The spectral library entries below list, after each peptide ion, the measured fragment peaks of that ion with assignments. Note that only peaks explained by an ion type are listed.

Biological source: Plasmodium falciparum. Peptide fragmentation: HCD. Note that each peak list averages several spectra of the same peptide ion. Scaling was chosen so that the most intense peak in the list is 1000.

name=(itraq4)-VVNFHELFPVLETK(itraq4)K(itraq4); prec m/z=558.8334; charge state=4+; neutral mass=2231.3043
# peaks
  145.109	255 [whole tag]
  291.215	880 [y1]
  371.212	145 [b5++]
  435.733	355 [b6++]
  453.797	304 [y5++]
  457.291	277 [b3]
  492.273	116 [b7++]
  503.330	141 [y6++]
  551.857	1000 [y7++]
  576.364	235 [a4]
  604.358	497 [b4]
  625.391	253 [y8++]
  664.459	124 [y3]
  906.586	130 [y5]
Confidence: 99%

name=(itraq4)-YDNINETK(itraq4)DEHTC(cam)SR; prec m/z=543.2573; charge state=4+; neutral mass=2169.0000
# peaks
  110.071	440 [H immonium]
  136.076	200 [Y immonium]
  145.108	149 [whole tag]
  175.119	182 [y1]
  249.099	117 [EH-H2O internal]
  262.151	356 [y2]
  267.109	153 [EH internal]
  308.172	99 [b1]
  321.642	153 [y5-H2O++]
  330.648	213 [y5++]
  386.164	343 [y6-H2O++]
  395.169	213 [y6++]
  422.181	360 [y3]
  423.202	291 [b2]
  509.249	147 [a3]
  523.229	876 [y4]
  537.244	1000 [b3]
  538.754	295 [parent-H2O++++]
  539.004	406 [parent-NH3++++]
  588.782	144 [y8++]
  622.334	105 [a4]
  639.305	309 [y9++]
  650.329	298 [b4]
  660.288	179 [y5]
  682.833	100 [b9-NH3++]
  691.347	405 [b9++]
  694.823	243 [y10-H2O++]
  703.826	231 [y10++]
  751.844	106 [y11-H2O++]
  752.336	120 [y11-NH3++]
  755.867	196 [b10++]
  760.849	386 [y11++]
  789.331	143 [y6]
Confidence: 99%

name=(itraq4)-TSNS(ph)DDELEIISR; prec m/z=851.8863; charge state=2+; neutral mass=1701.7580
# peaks
  102.055	114 [E immonium]
  145.109	358 [whole tag]
  158.093	70 [y1-NH3]
  175.120	334 [y1]
  184.073	108 [SN-H2O internal]
  201.124	74 [IS internal]
  202.083	66 [SN internal]
  218.163	273 [a1]
  243.135	76 [EL internal]
  245.078	52 [DE internal]
  245.126	94 [y2-NH3]
  246.158	247 [b1]
  262.152	137 [y2]
  333.191	69 [b2]
  375.237	125 [y3]
  447.234	157 [b3]
  488.322	239 [y4]
  516.256	113 [b4-H3PO4]
  617.366	83 [y5]
  631.284	119 [b5-H3PO4]
  730.450	133 [y6]
  746.312	127 [b6-H3PO4]
  802.903	1000 [parent-H3PO4++]
  841.486	55 [y7-H2O]
  859.494	241 [y7]
  875.355	109 [b7-H3PO4]
  974.521	232 [y8]
  1089.551	87 [y9]
  1117.483	116 [b9-H3PO4]
  1158.569	144 [y10-H3PO4]
  1272.615	85 [y11-H3PO4]
  1359.645	217 [y12-H3PO4]
Confidence: 99%

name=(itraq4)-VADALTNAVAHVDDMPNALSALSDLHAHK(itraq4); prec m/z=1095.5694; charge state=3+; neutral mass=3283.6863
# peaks
  110.071	583 [H immonium]
  145.108	311 [whole tag]
  181.108	76 [AH-CO internal]
  209.104	157 [AH internal]
  212.103	202 [PN internal]
  216.098	61 [TN internal]
  216.182	104 [a1]
  237.135	72 [HV internal]
  244.178	155 [b1]
  283.141	211 [PNA internal]
  291.215	709 [y1]
  308.172	98 [VAH internal]
  315.215	85 [b2]
  352.162	63 [HVD internal]
  423.199	75 [AHVD internal]
  428.274	730 [y2]
  430.243	1000 [b3]
  467.189	199 [HVDD internal]
  499.312	504 [y3]
  501.280	769 [b4]
  586.369	91 [a5]
  604.332	317 [b11++]
  614.364	511 [b5]
  636.371	381 [y4]
  653.866	136 [b12++]
  697.401	169 [b6-H2O]
  711.380	149 [b13++]
  715.412	159 [b6]
  749.455	418 [y5]
  760.384	69 [b14-NH3++]
  768.893	764 [b14++]
  809.448	108 [y14++]
  811.445	102 [b7-H2O]
  834.413	193 [b15++]
  864.482	123 [y6]
  939.961	152 [b17++]
  951.514	290 [y7]
  975.479	168 [b18++]
  999.561	294 [b9]
  1064.599	155 [y8]
  1070.598	294 [b10]
  1135.636	137 [y9]
  1222.670	280 [y10]
  1617.883	177 [y14]
Confidence: 99%